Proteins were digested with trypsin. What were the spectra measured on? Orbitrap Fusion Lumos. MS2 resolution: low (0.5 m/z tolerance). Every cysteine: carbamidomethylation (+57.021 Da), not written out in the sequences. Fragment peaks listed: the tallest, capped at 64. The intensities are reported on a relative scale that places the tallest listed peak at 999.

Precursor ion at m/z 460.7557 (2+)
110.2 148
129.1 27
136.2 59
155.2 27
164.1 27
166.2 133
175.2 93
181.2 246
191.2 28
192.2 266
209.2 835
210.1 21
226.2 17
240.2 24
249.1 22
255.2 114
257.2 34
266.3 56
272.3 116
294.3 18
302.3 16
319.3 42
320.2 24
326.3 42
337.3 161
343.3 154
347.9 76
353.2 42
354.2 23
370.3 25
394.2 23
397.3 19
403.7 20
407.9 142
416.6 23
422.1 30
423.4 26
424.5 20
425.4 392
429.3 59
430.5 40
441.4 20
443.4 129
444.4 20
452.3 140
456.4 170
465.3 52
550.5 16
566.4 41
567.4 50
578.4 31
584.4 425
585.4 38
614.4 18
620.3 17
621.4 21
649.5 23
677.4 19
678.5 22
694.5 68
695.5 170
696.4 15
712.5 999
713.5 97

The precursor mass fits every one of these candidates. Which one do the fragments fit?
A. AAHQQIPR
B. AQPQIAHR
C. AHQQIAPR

(C)

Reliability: almost certain
Fragment matches: 175.2 = y1, 272.3 = y2, 343.3 = y3, 456.4 = y4, 584.4 = y5, 712.5 = y6, 425.4 = y7^2+, 209.2 = b2, 337.3 = b3, 465.3 = b4, 578.4 = b5, 649.5 = b6, 255.2 = y2-NH3, 326.3 = y3-NH3, 566.4 = y5-H2O, 567.4 = y5-NH3, 694.5 = y6-H2O, 695.5 = y6-NH3, 191.2 = b2-H2O, 192.2 = b2-NH3, 319.3 = b3-H2O, 181.2 = a2, 621.4 = a6, 110.2 = Imm-H, 585.4 = y5 13C, 696.4 = y6-NH3 13C, 713.5 = y6 13C